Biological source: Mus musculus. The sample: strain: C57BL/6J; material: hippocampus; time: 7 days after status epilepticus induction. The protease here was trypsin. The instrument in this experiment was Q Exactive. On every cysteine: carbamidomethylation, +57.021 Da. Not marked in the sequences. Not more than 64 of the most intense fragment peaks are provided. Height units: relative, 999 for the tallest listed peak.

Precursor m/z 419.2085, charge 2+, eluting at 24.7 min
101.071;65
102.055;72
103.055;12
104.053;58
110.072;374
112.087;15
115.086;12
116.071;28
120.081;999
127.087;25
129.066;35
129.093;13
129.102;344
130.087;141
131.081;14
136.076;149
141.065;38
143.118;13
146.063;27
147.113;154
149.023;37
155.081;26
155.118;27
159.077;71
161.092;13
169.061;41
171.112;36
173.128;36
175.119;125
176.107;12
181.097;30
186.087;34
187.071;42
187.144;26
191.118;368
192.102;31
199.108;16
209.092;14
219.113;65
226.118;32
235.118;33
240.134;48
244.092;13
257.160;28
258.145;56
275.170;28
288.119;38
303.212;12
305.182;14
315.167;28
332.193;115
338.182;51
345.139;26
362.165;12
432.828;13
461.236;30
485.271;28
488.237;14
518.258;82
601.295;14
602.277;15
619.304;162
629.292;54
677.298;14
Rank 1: AFTGEGQK - almost certain, 99%
Chemical formula: C36H56N10O13
Intensity explained: 67%
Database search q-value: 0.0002
Order not fixed by the main ion series: A1-F2
Explained peaks: y1 at 147.113, y2 at 275.170, y3 at 332.193, y4 at 461.236, y5 at 518.258, y6 at 619.304, b2 at 219.113, y1-H2O at 129.102, y1-NH3 at 130.087, y2-H2O at 257.160, y2-NH3 at 258.145, y3-NH3 at 315.167, y6-H2O at 601.295, y6-NH3 at 602.277, a2 at 191.118, int. TG-CO at 131.081, int. TG-H2O at 141.065, int. TG at 159.077, int. GE-H2O at 169.061, int. GQ at 186.087, int. GE at 187.071, int. GEG at 244.092, int. TGE at 288.119, int. TGEG at 345.139, Imm-Q at 101.071, Imm-E at 102.055, Imm-F at 120.081